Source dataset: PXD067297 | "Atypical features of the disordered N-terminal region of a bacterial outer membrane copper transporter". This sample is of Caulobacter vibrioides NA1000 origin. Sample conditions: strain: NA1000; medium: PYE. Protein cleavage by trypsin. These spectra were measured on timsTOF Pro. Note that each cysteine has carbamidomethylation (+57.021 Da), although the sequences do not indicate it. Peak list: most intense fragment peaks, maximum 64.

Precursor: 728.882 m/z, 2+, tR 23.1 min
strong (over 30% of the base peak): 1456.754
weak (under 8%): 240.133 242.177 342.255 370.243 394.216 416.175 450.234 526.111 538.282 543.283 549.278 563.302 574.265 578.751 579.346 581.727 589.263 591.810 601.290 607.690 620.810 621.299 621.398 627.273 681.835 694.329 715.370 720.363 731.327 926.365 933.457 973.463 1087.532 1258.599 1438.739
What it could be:
#1 KAGLNTGGYLSGYR | 60%
Marked peaks: 973.463 = y9; 1087.532 = y10; 370.243 = b4; 591.810 = y11-H2O++; 620.810 = y12-NH3++; 240.133 = b3-NH3; 720.363 = p-NH3++; 1456.754 = p